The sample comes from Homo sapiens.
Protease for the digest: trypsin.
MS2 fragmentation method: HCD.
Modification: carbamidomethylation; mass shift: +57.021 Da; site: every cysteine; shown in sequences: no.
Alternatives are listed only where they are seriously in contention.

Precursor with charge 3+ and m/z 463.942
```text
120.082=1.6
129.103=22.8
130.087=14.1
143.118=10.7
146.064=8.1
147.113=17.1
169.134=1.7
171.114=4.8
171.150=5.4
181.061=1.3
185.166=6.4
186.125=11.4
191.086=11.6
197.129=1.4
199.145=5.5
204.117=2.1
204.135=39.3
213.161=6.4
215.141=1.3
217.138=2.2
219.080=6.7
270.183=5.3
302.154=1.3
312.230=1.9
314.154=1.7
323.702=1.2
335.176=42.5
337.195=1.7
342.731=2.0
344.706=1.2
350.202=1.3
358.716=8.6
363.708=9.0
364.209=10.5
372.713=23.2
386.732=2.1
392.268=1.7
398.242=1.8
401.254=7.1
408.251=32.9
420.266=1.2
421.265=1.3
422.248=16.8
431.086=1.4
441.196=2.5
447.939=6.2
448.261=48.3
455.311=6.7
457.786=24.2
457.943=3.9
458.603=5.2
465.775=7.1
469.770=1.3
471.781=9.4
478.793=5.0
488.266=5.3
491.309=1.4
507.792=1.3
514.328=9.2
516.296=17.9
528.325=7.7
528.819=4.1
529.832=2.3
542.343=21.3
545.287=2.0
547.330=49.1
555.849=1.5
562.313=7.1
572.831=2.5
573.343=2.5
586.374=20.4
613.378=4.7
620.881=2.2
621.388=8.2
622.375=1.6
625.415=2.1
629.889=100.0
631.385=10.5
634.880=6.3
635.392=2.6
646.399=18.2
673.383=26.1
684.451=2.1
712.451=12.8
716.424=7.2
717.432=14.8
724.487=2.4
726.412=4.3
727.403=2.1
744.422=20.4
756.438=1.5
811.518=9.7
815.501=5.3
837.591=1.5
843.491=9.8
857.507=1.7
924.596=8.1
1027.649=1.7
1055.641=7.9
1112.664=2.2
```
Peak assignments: 147.113 = y1+ +K, 204.135 = y2+ +G, 335.176 = y3+ +M, 448.261 = y4+ +L, 547.330 = y5+ +V, 646.399 = y6+ +V, 323.702 = y6++, 717.432 = y7+ +A, 529.832 = y10++ +RGK, 586.374 = y11++ +L, 629.889 = y12++ +S, 219.080 = b2+ +MS, 488.266 = b4+ +LR, 545.287 = b5+ +G, 673.383 = b6+ +K, 337.195 = b6++, 744.422 = b7+ +A, 372.713 = b7++, 843.491 = b8+ +V, 422.248 = b8++, 471.781 = b9++ +V, 1055.641 = b10+ +L, 528.325 = b10++, 129.103 = y1-H2O+, 130.087 = y1-NH3+, 186.125 = y2-H2O+, 620.881 = y12-H2O++, 314.154 = b3-H2O+, 726.412 = b7-H2O+, 363.708 = b7-H2O++, 191.086 = a2+, 716.424 = a7+, 1027.649 = a10+, 457.943 = p-H2O+++, 143.118 = internal AV-CO, 171.114 = internal AV, 171.150 = internal VV-CO, 185.166 = internal VL-CO, 199.145 = internal VV, 213.161 = internal VL, 270.183 = internal AVV, 302.154 = internal LMG, 312.230 = internal VVL, 455.311 = internal LRGK
Sequence: MSLRGKAVVLMGK, probability 99%
Mods: none | Molecular formula: C60H112N18O15S2 | Explained intensity: 68% | Order not shown by the fragments: none